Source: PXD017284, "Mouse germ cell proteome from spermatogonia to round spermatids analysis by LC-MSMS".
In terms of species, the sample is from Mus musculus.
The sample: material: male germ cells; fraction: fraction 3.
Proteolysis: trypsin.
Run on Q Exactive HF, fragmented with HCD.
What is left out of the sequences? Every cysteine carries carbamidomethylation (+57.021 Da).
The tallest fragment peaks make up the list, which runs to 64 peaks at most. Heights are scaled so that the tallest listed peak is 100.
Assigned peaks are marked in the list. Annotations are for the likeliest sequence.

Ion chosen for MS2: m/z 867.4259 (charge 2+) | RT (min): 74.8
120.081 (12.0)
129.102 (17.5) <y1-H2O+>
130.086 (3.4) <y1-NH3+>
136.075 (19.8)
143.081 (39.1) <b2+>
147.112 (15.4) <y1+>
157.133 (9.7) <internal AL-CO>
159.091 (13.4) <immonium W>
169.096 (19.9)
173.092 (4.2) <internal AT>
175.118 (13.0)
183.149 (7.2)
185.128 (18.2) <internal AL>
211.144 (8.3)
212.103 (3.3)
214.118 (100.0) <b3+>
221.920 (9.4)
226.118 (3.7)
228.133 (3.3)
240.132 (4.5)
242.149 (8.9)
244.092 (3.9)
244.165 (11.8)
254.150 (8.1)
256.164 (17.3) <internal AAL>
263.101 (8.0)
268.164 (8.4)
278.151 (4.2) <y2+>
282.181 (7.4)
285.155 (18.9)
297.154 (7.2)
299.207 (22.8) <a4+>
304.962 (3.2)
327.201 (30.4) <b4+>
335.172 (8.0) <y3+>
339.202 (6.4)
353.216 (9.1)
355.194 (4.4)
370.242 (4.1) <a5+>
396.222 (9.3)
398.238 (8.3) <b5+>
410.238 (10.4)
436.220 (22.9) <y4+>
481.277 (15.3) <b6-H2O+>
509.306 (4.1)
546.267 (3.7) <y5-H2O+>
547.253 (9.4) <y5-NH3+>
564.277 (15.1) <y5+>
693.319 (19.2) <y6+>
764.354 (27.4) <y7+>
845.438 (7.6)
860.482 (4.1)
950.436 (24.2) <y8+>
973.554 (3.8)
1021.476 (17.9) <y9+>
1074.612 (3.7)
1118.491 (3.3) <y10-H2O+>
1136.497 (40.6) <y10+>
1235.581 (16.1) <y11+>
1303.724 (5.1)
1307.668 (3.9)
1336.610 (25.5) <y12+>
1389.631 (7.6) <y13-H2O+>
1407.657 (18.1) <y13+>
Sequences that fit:
#1 AAALATVN[+0.9840]AWAEQTGMK (prob. 99%)
Modifications: deamidation on N8; Chemical formula: C75H120N20O25S; Precursor error: -4.7 ppm; Explained intensity: 69%; Precursor neutral mass: 1732.837 Da; Order not fixed by the main ion series: none